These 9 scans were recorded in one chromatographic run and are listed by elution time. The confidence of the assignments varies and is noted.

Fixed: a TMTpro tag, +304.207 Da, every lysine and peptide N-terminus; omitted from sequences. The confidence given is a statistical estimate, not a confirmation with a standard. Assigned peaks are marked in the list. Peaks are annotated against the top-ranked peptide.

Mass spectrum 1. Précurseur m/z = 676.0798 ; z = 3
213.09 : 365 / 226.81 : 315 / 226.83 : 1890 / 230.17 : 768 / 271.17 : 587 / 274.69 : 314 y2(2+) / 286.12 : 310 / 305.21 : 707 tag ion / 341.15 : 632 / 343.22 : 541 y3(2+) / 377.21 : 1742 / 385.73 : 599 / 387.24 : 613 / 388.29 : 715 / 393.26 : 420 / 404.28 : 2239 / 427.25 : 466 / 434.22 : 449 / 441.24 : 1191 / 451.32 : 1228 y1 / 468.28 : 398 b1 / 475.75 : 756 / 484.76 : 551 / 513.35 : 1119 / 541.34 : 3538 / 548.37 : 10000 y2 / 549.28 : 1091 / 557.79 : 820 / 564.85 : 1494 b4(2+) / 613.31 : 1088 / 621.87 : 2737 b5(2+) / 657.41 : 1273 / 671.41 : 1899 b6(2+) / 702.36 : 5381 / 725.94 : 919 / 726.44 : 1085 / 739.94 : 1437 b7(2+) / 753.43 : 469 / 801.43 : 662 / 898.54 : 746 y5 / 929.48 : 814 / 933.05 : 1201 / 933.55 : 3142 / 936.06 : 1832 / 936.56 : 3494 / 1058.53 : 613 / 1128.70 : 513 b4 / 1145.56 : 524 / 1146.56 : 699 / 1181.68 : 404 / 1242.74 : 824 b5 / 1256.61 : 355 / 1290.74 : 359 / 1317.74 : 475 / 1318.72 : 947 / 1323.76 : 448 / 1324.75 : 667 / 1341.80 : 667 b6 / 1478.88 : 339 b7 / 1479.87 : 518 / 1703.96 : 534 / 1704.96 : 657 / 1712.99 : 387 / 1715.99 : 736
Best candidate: YKLDNVHPK, probability 0.99
Protein's organism: Bdellovibrio bacteriovorus | Measured neutral mass: 2025.218 Da

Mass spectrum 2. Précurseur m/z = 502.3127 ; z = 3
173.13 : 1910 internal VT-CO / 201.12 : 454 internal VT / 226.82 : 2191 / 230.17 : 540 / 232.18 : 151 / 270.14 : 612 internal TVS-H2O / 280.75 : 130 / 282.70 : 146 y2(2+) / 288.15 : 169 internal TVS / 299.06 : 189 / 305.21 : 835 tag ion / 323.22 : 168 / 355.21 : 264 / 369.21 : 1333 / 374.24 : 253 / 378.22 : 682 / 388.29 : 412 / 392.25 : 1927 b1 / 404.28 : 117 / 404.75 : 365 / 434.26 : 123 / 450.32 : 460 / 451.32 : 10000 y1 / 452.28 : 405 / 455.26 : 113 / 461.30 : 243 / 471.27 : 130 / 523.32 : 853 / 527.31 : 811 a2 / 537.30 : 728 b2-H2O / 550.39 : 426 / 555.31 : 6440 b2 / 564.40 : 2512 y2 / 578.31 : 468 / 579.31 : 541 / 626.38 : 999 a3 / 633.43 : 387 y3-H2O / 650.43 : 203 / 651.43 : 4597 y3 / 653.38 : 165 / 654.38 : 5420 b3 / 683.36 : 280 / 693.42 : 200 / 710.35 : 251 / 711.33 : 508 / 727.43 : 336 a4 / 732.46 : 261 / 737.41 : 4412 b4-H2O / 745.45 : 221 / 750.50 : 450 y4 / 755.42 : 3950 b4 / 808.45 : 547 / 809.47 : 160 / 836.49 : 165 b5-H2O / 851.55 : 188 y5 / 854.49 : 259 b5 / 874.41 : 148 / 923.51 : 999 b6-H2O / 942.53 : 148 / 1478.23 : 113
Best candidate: SYVTVSLK, probability 0.99
Protein's organism: Bdellovibrio bacteriovorus | Measured neutral mass: 1503.916 Da

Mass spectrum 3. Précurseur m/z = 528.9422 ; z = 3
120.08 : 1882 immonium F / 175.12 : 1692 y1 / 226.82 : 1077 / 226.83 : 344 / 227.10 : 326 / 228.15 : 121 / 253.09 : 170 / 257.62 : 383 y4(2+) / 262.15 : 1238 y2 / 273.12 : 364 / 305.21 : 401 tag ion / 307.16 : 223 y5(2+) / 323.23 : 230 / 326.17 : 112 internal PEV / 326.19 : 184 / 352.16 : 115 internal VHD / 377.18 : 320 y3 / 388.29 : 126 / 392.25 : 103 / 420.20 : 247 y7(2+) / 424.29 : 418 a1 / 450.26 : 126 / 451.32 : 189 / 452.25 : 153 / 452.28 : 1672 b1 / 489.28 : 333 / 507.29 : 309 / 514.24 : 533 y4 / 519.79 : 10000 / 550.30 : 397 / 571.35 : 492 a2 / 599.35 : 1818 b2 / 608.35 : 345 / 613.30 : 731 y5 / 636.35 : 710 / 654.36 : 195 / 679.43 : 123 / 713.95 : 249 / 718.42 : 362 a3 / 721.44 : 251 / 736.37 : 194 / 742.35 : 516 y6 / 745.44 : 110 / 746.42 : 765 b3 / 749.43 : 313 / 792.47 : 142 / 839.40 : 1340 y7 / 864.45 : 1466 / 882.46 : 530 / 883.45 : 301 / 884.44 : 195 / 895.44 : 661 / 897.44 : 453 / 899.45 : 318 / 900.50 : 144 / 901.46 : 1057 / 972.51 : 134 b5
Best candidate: FFFPEVHDSR, probability 0.99
Protein's organism: Bdellovibrio bacteriovorus | Measured neutral mass: 1583.805 Da

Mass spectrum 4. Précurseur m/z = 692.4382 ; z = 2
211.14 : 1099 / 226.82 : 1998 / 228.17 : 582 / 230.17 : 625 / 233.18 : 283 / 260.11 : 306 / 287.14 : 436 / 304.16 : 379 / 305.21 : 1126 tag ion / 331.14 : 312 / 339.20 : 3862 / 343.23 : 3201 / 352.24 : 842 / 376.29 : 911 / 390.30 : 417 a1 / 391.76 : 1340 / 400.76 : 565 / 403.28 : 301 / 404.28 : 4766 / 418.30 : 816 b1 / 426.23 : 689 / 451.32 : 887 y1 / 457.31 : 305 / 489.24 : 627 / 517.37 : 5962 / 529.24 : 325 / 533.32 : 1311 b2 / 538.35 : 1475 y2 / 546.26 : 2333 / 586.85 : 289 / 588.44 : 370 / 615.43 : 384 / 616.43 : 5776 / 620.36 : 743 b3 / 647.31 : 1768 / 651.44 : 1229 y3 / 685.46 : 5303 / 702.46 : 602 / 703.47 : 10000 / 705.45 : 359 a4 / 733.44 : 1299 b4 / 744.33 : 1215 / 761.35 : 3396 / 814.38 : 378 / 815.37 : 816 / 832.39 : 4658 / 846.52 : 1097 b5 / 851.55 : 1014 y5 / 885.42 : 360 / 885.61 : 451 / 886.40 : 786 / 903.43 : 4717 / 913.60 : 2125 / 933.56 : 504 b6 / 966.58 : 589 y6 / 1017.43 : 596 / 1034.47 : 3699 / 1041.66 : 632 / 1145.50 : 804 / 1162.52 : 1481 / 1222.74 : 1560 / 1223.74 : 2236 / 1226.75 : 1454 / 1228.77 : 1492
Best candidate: LDSILSK, probability 0.80; or LDSLLSK, probability 0.10
Measured neutral mass: 1382.862 Da
Looks chimeric with: VIVSPLQMAANTGGQER (3+), giving y2 304.16, y4 489.24, b2 517.37, y5 546.26, b3 616.43, y6 647.31, b4 703.47, y7 761.35, y8 832.39, y9 903.43, b6 913.60, y10 1034.47, b7 1041.66, y11 1162.52

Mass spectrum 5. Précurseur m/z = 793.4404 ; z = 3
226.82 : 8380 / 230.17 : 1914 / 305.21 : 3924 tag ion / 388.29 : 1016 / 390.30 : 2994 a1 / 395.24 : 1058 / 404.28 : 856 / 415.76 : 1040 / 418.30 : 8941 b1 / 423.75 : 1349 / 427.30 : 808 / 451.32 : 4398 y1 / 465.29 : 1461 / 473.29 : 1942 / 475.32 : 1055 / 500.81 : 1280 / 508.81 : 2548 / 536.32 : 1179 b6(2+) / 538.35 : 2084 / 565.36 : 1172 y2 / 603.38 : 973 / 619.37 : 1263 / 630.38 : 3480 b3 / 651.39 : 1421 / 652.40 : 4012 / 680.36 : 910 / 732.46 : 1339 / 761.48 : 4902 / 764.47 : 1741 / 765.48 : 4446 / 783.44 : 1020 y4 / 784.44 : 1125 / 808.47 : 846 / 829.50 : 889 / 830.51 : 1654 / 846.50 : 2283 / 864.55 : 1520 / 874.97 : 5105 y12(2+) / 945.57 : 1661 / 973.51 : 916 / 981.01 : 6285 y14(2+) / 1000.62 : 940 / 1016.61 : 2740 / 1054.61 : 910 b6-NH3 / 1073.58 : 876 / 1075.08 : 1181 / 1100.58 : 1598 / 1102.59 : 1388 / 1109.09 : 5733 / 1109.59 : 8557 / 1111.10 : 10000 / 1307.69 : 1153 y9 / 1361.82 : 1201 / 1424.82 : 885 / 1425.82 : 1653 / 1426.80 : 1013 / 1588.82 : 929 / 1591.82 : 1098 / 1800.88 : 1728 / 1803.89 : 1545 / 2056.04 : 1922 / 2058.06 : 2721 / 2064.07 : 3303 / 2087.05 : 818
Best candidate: LPDWVRPAVQESMNK, probability 0.90
Protein's organism: Bdellovibrio bacteriovorus | Measured neutral mass: 2377.299 Da

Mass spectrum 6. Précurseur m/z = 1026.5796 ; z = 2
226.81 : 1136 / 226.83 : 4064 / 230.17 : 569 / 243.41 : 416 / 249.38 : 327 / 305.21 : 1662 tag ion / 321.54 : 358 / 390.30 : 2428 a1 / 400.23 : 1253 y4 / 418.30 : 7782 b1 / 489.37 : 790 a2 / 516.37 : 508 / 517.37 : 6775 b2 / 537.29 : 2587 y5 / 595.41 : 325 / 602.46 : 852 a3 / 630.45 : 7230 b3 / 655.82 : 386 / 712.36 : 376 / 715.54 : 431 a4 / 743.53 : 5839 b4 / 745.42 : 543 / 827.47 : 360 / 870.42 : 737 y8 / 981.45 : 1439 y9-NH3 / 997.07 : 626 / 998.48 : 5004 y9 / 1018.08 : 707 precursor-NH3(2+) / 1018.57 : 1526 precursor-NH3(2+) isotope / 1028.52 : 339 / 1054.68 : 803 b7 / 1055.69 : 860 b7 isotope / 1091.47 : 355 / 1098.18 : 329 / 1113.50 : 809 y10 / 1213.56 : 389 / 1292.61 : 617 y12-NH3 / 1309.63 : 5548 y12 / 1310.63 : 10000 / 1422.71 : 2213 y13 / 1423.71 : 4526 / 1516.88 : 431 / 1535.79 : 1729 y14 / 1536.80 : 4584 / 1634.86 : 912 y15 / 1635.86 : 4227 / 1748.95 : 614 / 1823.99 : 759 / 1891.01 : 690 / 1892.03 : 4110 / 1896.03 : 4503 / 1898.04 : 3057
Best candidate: LVILPVDQGFEHGPAR, probability 0.99
Protein's organism: Bdellovibrio bacteriovorus | Measured neutral mass: 2051.145 Da

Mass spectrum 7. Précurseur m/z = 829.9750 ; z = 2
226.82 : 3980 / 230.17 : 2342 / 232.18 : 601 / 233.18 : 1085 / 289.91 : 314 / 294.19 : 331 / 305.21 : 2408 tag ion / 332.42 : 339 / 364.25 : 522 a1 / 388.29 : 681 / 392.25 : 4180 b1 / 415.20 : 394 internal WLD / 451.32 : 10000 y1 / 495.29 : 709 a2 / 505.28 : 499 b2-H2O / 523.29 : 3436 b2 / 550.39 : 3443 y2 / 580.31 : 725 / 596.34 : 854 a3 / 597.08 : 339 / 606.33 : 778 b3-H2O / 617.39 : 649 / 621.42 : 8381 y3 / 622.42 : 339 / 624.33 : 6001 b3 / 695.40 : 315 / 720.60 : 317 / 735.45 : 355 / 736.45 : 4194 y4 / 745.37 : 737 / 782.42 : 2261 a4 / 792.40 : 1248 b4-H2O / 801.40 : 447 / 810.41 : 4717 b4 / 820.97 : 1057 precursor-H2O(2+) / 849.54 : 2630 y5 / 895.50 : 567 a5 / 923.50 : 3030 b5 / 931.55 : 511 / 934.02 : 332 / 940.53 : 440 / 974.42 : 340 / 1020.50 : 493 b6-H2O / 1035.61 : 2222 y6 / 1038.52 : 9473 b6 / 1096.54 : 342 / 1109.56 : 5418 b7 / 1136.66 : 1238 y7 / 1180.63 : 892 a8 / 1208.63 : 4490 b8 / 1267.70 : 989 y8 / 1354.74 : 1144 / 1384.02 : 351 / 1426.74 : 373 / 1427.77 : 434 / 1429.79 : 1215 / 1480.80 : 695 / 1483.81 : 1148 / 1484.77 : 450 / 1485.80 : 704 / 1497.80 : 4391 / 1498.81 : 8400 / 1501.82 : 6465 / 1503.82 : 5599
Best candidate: SMTWLDAVK, probability 0.99
Protein's organism: Bdellovibrio bacteriovorus | Measured neutral mass: 1657.935 Da

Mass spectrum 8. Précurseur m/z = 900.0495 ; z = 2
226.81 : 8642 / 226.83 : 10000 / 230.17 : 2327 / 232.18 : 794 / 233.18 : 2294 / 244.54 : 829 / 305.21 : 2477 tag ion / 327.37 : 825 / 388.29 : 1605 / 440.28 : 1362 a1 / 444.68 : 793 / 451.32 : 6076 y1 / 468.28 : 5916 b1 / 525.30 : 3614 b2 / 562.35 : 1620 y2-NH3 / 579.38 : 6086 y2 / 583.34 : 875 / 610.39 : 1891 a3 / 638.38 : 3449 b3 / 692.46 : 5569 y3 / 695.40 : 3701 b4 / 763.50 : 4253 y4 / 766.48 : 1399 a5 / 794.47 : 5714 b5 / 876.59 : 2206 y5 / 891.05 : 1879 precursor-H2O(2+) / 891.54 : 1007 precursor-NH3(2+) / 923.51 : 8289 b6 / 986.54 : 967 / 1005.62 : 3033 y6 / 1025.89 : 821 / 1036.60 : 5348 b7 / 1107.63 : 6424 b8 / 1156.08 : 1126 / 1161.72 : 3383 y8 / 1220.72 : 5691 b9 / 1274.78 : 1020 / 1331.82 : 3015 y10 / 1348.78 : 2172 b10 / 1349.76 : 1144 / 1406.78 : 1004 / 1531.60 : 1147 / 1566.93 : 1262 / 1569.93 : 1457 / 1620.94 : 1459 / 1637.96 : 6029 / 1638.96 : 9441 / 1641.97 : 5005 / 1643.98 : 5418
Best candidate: YGLGVELALQK, probability 0.99
Protein's organism: Bdellovibrio bacteriovorus | Measured neutral mass: 1798.084 Da

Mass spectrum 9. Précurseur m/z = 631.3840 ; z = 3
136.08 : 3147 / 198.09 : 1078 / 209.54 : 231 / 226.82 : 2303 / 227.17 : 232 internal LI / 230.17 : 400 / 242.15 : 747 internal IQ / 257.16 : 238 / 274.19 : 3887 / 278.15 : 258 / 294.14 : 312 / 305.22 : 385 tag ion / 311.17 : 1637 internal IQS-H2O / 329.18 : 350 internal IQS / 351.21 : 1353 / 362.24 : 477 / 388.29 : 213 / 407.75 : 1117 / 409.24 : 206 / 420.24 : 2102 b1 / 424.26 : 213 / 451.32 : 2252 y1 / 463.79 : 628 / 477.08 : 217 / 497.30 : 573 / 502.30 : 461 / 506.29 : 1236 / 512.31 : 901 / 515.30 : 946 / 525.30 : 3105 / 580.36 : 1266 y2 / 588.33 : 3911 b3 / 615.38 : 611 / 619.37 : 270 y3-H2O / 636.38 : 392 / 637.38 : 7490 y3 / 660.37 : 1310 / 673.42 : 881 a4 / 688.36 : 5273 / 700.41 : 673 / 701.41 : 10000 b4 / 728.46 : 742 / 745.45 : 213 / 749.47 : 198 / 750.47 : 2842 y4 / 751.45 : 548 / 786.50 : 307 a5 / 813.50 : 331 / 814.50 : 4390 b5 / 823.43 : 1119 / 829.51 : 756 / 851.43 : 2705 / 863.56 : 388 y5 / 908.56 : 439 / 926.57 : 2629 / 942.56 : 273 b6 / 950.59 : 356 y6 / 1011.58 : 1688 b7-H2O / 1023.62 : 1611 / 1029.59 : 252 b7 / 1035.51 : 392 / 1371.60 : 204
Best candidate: DPALIQSLLGEK, probability 0.99
Protein's organism: Bdellovibrio bacteriovorus | Measured neutral mass: 1891.130 Da

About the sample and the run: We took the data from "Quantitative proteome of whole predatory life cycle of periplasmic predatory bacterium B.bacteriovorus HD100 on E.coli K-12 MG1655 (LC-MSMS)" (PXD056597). The biological source of the sample is Bdellovibrio bacteriovorus HD100. Conditions of this sample: strain: HD100 and K-12 MG1655; material: cell pellet; genotype: wild type; medium: Ca/HEPES buffer. The sample was digested using trypsin. Which instrument? Orbitrap Fusion Lumos.